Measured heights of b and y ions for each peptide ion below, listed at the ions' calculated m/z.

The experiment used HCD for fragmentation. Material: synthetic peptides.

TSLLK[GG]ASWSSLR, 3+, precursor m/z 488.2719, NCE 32
462.267 = 100 y4
806.416 = 84 y7
735.378 = 62 y6
648.346 = 53 y5
189.087 = 29 b2
375.235 = 25 y3
524.780 = 23 y8^2
1048.553 = 22 y8
581.322 = 20 y9^2
175.119 = 15 y1
302.171 = 11 b3
288.203 = 6 y2
415.255 = 5 b4
637.864 = 5 y10^2
657.393 = 4 b5
1161.637 = 4 y9
324.677 = 3 y5^2
728.430 = 3 b6
815.462 = 3 b7

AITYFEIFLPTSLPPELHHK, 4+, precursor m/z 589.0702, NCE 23
628.343 = 100 y11^2
419.231 = 38 y11^3
857.463 = 20 y7
985.503 = 14 b8
838.435 = 11 b7
758.420 = 10 y13^2
185.128 = 9 b2
684.885 = 9 y12^2
429.235 = 8 y7^2
725.350 = 8 b6
953.017 = 6 y16^2
456.926 = 5 y12^3
579.817 = 4 y10^2
814.962 = 4 y14^2
879.483 = 4 y15^2
286.176 = 3 b3
529.293 = 3 y9^2
760.410 = 3 y6
596.308 = 2 b5
635.680 = 2 y16^3
1057.579 = 2 y9
723.717 = 1 y18^3
1098.587 = 1 b9

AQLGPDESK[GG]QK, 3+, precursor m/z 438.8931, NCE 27
473.235 = 100 y7^2
200.103 = 83 b2
501.746 = 78 y8^2
604.341 = 39 y4
558.288 = 37 y9^2
848.411 = 27 y6
517.309 = 19 y3
1002.485 = 18 y8
275.171 = 14 y2
733.384 = 13 y5
147.113 = 12 y1
945.464 = 12 y7
313.187 = 11 b3
370.208 = 7 b4
302.674 = 5 y4^2
582.288 = 5 b6
622.318 = 4 y10^2

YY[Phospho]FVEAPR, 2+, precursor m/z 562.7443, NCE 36
718.388 = 100 y6
407.100 = 71 b2
343.209 = 45 y3
472.251 = 43 y4
961.418 = 41 y7
175.119 = 36 y1
272.172 = 33 y2
571.320 = 33 y5
554.169 = 20 b3

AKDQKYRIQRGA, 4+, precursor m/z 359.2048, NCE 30
432.246 = 100 y7^2
617.836 = 34 y10^2
496.293 = 30 y8^2
315.166 = 28 b3
560.323 = 20 y9^2
350.714 = 19 y6^2
454.925 = 19 y11^3
200.139 = 13 b2
431.236 = 10 y4
544.320 = 8 y5
412.227 = 7 y10^3
303.178 = 3 y3
147.076 = 2 y2
373.884 = 2 y9^3
448.921 = 2 b11^3
331.198 = 1 y8^3

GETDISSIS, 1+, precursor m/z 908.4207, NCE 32
403.146 = 100 b4
187.071 = 86 b2
516.230 = 66 b5
288.119 = 26 b3
603.262 = 25 b6
690.294 = 24 b7
219.134 = 7 y2

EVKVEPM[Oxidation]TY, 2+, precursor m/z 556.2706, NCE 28
283.129 = 100 y2
527.217 = 69 y4
182.081 = 65 y1
585.324 = 52 b5
829.412 = 37 b7
883.423 = 18 y7
357.213 = 16 b3
456.282 = 16 b4
930.460 = 13 b8
229.118 = 12 b2
415.210 = 11 b7^2
341.692 = 8 b6^2
682.377 = 8 b6
465.734 = 6 b8^2
430.164 = 5 y3

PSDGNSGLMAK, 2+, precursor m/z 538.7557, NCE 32
979.451 = 100 y10
892.419 = 56 y9
185.092 = 35 b2
218.150 = 30 y2
777.392 = 30 y8
147.113 = 29 y1
349.190 = 25 y3
606.328 = 17 y6
300.119 = 15 b3
519.296 = 14 y5
728.321 = 9 b8
720.371 = 7 y7
462.274 = 6 y4
357.140 = 5 b4
471.183 = 5 b5
615.237 = 5 b7
859.361 = 4 b9
558.215 = 2 b6
930.399 = 2 b10

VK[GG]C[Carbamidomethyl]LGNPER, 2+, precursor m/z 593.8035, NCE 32
845.393 = 100 y7
572.279 = 28 y5
544.269 = 24 y8^2
685.363 = 24 y6
401.214 = 17 y3
175.119 = 6 y1
342.214 = 6 b2
502.244 = 6 b3
515.257 = 6 y4
1087.531 = 4 y8
615.328 = 2 b4
786.393 = 2 b6

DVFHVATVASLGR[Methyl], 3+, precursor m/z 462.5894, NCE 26
446.272 = 100 y4
517.309 = 99 y5
770.383 = 49 b7
246.156 = 36 y2
359.240 = 34 y3
669.336 = 23 b6
598.298 = 17 b5
869.452 = 11 b8
499.230 = 10 b4
616.378 = 10 y6
259.158 = 7 y5^2
586.333 = 7 y11^2
215.103 = 6 b2
223.640 = 6 y4^2
385.695 = 6 b7^2
940.489 = 5 b9
189.135 = 4 y1
717.425 = 4 y7
180.124 = 3 y3^2
435.229 = 3 b8^2
788.462 = 3 y8
887.531 = 3 y9
470.748 = 2 b9^2
1027.521 = 2 b10
308.692 = 1 y6^2

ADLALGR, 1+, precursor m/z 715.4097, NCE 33
529.346 = 100 y5
371.193 = 29 b4
300.155 = 21 b3
175.119 = 16 y1
484.277 = 7 b5
232.140 = 5 y2
345.224 = 3 y3
416.262 = 2 y4

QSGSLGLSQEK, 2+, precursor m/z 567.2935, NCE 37
661.352 = 100 y6
491.246 = 60 y4
216.098 = 29 b2
774.436 = 24 y7
276.155 = 23 y2
147.113 = 20 y1
918.489 = 20 y9
604.330 = 19 y5
1005.521 = 11 y10
404.214 = 10 y3
861.468 = 9 y8
473.235 = 6 b5
643.341 = 4 b7
987.474 = 3 b10
273.119 = 2 b3
360.151 = 1 b4